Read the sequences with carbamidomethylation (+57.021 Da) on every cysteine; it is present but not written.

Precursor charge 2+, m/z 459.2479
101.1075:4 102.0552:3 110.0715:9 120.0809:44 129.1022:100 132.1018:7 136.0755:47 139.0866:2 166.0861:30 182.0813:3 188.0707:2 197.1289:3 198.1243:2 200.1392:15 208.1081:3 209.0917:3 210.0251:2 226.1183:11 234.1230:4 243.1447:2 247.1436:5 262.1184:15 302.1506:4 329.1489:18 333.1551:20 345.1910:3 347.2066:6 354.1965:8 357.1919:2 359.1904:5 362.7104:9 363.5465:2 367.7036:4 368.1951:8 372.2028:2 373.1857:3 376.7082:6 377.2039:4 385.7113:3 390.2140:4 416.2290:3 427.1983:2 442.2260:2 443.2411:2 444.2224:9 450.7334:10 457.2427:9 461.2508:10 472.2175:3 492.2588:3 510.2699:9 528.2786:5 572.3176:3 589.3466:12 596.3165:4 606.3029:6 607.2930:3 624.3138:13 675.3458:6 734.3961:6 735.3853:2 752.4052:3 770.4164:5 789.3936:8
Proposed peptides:
1) KNFAKYF, probability 0.99
Formula: C46H64N10O10 | Monoisotopic mass: 916.4807 Da | Error: +0.6 ppm | Share of listed intensity explained: 60% | Cleavages seen: 6 of 6 | Protein's organism: Homo sapiens
Labelled peaks: 136.0755 = imm. Y; 120.0809 = imm. F; 166.0861 = y1; 333.1551 = int(NFA); 329.1489 = y2; 262.1184 = int(NF); 200.1392 = int(AK); 589.3466 = b5; 226.1183 = b2-NH3; 450.7334 = precursor-NH3²⁺; 461.2508 = b4; 457.2427 = y3; 510.2699 = y4-H2O; 444.2224 = b4-NH3; 789.3936 = y6; 368.1951 = b6-NH3²⁺; 376.7082 = b6²⁺; 675.3458 = y5; 734.3961 = b6-H2O; 347.2066 = int(FAK); 528.2786 = y4; 101.1075 = a1; 390.2140 = b3; 234.1230 = int(NF-CO); 367.7036 = b6-H2O²⁺; 752.4052 = b6; 572.3176 = b5-NH3; 373.1857 = b3-NH3; 443.2411 = b4-H2O; 735.3853 = b6-NH3; 243.1447 = b2; 372.2028 = b3-H2O

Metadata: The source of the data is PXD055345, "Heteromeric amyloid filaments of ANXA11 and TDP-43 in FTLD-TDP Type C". The sample analysed here came from Homo sapiens. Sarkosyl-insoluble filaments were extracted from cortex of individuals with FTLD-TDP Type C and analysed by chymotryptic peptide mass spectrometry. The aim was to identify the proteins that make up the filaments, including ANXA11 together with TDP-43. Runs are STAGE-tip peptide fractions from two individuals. Recorded for this sample: material: prefrontal cortex, sarkosyl-insoluble filament extract; clinical group: FTLD-TDP type C; extract: sarkosyl-insoluble, chymotrypsin digest; fraction: 1. The digesting enzyme was chymotrypsin. MS2 spectra: HCD, acquired on Q Exactive Plus.